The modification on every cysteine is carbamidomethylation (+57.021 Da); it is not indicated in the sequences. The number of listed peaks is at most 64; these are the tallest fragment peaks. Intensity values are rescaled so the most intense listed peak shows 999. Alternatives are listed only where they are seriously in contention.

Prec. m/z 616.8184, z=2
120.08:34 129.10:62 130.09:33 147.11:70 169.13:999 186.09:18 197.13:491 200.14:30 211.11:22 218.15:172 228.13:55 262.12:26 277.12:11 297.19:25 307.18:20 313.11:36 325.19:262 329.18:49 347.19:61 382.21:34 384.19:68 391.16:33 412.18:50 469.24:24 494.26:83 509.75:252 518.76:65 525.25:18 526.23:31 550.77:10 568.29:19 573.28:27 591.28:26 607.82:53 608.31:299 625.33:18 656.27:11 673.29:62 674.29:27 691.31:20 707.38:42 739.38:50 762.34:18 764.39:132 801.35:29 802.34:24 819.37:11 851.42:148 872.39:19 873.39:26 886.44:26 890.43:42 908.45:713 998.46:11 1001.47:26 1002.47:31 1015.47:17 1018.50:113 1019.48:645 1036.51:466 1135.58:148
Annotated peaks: imm. F at 120.08, y1-H2O at 129.10, y1-NH3 at 130.09, y1 at 147.11, a2 at 169.13, internal QG at 186.09, b2 at 197.13, y2-H2O at 200.14, y2 at 218.15, internal VQ at 228.13, internal NF at 262.12, internal FE at 277.12, a3 at 297.19, b3-H2O at 307.18, b3 at 325.19, y3-H2O at 329.18, y3 at 347.19, b4 at 382.21, internal NFE at 391.16, b5 at 469.24, y4 at 494.26, y10-H2O++ at 509.75, y10++ at 518.76, y11++ at 568.29, precursor-H2O++ at 607.82, y5 at 608.31, b7 at 625.33, y6 at 707.38, b8 at 739.38, y7 at 764.39, y8 at 851.42, b9 at 886.44, y9-H2O at 890.43, y9 at 908.45, b10-NH3 at 998.46, y10-H2O at 1018.50, y10-NH3 at 1019.48, y10 at 1036.51, y11 at 1135.58
Rank 1: PVQGSGVNFEAK
Confidence in the match: very strong, 99%
PTMs: none
Calculated mass: 1231.6197 Da
Precursor error: +2.1 ppm
Matched intensity: 91%
Protein match: Voltage-dependent L-type calcium channel subunit beta-3 (CACNB3, P54284)
Protein positions: 79-90
Stretches of unproven order: none

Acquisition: The sample was prepared from Homo sapiens. Precursor fragmentation: HCD.